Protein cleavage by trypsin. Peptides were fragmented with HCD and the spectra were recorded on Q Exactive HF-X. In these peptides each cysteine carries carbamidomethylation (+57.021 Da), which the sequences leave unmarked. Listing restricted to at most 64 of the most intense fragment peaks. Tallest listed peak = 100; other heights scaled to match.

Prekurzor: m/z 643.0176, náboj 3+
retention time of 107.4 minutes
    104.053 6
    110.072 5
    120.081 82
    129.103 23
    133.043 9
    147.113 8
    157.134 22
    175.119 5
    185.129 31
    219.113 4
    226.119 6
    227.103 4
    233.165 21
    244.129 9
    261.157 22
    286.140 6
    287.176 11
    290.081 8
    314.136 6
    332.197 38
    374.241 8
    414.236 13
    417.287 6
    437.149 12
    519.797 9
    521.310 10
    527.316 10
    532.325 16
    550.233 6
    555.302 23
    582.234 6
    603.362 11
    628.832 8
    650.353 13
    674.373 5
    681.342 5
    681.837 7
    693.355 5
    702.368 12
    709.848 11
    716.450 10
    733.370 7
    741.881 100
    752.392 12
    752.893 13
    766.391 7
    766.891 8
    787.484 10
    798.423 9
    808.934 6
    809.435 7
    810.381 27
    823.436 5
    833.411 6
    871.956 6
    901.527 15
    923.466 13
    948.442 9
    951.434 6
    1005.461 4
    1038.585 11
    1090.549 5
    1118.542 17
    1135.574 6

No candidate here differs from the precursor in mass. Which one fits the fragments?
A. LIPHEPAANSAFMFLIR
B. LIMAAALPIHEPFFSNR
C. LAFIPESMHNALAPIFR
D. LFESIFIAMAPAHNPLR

Answer: C
Counting the matched b and y ions gives 1 for A, 1 for B, 15 for C and 2 for D.

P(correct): 90%
Labelled peaks: 175.12 = y_1 | 532.33 = y_4 | 603.36 = y_5 | 716.45 = y_6 | 787.48 = y_7 | 901.53 = y_8 | 1038.59 = y_9 | 519.80 = y_9^2 | 628.83 = y_11^2 | 693.36 = y_12^2 | 741.88 = y_13^2 | 798.42 = y_14^2 | 871.96 = y_15^2 | 185.13 = b_2 | 332.20 = b_3 | 733.37 = y_13-17^2 | 157.13 = a_2 | 219.11 = int AF | 227.10 = int PE | 314.14 = int PES | 582.23 = int PESMH | 104.05 = immonium M | 110.07 = immonium H | 120.08 = immonium F
Looks chimeric with: RIGNNFMDGLKDGIILCEFINK (4+, m/z 642.58): 147.11 = y_1 | 261.16 = y_2 | 374.24 = y_3 | 521.31 = y_4 | 555.30 = b_5 | 650.35 = y_5 | 702.37 = b_6 | 810.38 = y_6 | 833.41 = b_7 | 923.47 = y_7 | 948.44 = b_8 | 1005.46 = b_9 | 1118.54 = b_10